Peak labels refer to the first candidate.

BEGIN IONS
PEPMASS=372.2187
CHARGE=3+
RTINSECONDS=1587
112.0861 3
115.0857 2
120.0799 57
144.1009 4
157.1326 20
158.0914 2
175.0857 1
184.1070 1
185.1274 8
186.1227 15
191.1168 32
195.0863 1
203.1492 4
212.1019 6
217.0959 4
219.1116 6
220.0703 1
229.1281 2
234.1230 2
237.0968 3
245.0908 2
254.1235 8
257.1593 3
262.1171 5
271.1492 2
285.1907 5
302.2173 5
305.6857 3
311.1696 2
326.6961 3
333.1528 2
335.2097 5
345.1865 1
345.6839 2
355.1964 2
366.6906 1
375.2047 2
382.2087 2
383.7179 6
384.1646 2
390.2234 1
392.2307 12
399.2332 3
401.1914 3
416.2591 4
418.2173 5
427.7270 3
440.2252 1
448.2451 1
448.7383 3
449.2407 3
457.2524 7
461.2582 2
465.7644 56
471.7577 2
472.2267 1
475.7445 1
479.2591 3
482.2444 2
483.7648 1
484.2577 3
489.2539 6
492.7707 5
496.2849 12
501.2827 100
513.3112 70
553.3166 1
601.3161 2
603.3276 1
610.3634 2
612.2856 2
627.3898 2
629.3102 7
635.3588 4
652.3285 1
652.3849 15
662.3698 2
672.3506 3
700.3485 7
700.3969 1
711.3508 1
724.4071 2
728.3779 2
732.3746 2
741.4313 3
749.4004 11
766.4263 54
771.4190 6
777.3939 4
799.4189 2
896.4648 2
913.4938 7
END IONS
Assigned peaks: y1 at 203.1492, y2 at 302.2173, y3 at 416.2591, y4 at 513.3112, y4++ at 257.1593, y5++ at 335.2097, y6++ at 392.2307, y7++ at 465.7644, y8++ at 501.2827, b2 at 185.1274, y1-NH3 at 186.1227, y2-NH3 at 285.1907, y3-NH3 at 399.2332, y4-NH3 at 496.2849, y5-NH3 at 652.3849, y5-NH3++ at 326.6961, y6-NH3 at 766.4263, y6-NH3++ at 383.7179, y7-NH3 at 913.4938, y7-NH3++ at 457.2524, y8-NH3++ at 492.7707, b8-NH3++ at 448.2451, a2 at 157.1326, int(PN-CO) at 184.1070, int(AF-CO) at 191.1168, int(PN) at 212.1019, int(AF) at 219.1116, int(FN-CO) at 234.1230, int(FN) at 262.1171, int(NR) at 271.1492, int(PNV) at 311.1696, int(AFN) at 333.1528, int(FNR) at 418.2173, int(NRPN) at 482.2444, int(AFNR) at 489.2539, imm. R-NH3 at 112.0861, imm. F at 120.0799
Candidate sequences:
1. IAFNRPNVR[Dimethyl] | 0.90
Molecular formula: C50H83N17O12 | Source protein: 1,4-dihydroxy-2-naphthoyl-CoA synthase (menB, A5FG70) | Protein's organism: Flavobacterium johnsoniae | Residues whose order the peaks leave open: none

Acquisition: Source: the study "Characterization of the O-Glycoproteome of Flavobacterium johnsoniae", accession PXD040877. The analysed material came from Flavobacterium johnsoniae UW101. The sample: strain: UW101; material: soluble fraction; extract: SDS-PAGE gel bands, trypsin digest. Proteins were digested with trypsin. The data come from Orbitrap Fusion Lumos.